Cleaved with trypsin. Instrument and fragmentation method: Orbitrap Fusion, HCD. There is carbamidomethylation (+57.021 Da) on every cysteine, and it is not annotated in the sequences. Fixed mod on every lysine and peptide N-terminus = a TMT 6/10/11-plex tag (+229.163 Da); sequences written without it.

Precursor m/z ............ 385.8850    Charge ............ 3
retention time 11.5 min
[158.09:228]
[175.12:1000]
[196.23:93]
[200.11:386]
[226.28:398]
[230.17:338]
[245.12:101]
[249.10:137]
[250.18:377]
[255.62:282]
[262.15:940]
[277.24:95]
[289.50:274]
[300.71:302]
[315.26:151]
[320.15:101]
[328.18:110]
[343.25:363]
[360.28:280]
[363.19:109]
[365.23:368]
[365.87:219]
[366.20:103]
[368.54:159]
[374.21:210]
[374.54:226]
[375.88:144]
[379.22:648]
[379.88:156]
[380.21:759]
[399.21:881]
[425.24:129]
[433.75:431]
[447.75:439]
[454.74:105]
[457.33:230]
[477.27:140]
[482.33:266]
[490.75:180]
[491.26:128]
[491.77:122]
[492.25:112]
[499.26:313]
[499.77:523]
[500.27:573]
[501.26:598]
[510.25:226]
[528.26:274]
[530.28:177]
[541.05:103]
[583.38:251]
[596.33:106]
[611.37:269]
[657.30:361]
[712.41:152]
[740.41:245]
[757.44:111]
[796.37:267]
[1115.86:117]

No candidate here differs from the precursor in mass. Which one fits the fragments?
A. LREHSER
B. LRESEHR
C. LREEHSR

C
b and y ions matched to peaks: 6 for A, 6 for B and 12 for C.

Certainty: 0.99
Assignments:
175.12: y1
262.15: y2
399.21: y3
380.21: precursor-NH3^3
379.22: b4^2
447.75: b5^2
200.11: y3^2
250.18: b2^2
343.25: b1
657.30: y5
230.17: cleaved tag
255.62: y4-H2O^2
528.26: y4
611.37: b3-NH3
796.37: y6-NH3
482.33: b2-NH3
740.41: b4-NH3
158.09: y1-NH3
510.25: y4-H2O
379.88: precursor-H2O^3
315.26: a1
491.26: b6^2
757.44: b4
320.15: y5-H2O^2
245.12: y2-NH3